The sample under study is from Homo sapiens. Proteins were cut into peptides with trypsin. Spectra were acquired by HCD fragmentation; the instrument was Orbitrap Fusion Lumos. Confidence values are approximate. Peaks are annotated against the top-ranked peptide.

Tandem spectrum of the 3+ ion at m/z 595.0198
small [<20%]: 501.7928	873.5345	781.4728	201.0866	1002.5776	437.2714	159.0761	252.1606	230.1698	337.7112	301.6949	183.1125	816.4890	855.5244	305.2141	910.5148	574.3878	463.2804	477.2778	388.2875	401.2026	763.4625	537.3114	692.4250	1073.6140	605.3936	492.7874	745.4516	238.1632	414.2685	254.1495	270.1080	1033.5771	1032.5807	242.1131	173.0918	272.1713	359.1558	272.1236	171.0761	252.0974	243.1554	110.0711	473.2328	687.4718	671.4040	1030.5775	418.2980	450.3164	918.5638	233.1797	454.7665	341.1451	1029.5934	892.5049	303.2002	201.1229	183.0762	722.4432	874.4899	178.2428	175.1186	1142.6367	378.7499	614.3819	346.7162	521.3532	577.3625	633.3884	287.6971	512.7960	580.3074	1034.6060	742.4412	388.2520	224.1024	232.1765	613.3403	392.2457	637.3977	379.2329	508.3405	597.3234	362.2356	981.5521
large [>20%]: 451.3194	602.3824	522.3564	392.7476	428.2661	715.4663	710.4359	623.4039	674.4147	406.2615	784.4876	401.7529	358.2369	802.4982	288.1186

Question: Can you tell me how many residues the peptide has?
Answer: Residues: 12.

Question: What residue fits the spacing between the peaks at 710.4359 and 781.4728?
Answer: A gap of 71.0369 fits alanine (A), residue mass 71.0371.

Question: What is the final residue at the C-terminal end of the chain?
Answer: That is lysine (K).

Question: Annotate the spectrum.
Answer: 451.3194 -> y1, 602.3824 -> b3, 522.3564 -> y2, 715.4663 -> b4, 710.4359 -> y4, 623.4039 -> y3, 406.2615 -> b1, 784.4876 -> b5-H2O, 802.4982 -> b5, 288.1186 -> SAE internal, 873.5345 -> b6, 781.4728 -> y5, 201.0866 -> AE internal, 1002.5776 -> b7, 159.0761 -> SA internal, 183.1125 -> LS-H2O internal, 855.5244 -> b6-H2O, 305.2141 -> intact tag, 910.5148 -> y6, 574.3878 -> a3, 401.2026 -> LSAE internal, 763.4625 -> y5-H2O, 692.4250 -> y4-H2O, 1073.6140 -> b8, 605.3936 -> y3-H2O, 270.1080 -> SAE-H2O internal, 173.0918 -> TA internal, 359.1558 -> SAEA internal, 272.1236 -> AEA internal, 687.4718 -> a4, 892.5049 -> y6-H2O, 303.2002 -> y3-H2O^2, 201.1229 -> LS internal, 183.0762 -> AE-H2O internal, 1142.6367 -> b9-H2O, 346.7162 -> y4-H2O^2, 597.3234 -> PVLSAE internal, 981.5521 -> y7

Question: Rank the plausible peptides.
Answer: (tmtpro)-TPVLSAEASTAK(tmtpro) (almost certain)

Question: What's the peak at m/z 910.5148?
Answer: Assignment for m/z 910.5148: y6, i.e. the last 6 residues (EASTAK), charge 1+.

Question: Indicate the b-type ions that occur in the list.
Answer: b1, b3, b4, b5, b6, b7 and b8.

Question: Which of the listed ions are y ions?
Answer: y1, y2, y3, y4, y5, y6 and y7.

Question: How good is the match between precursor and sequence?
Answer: The mass error is -0.5 ppm, as the calculated m/z is 595.0201.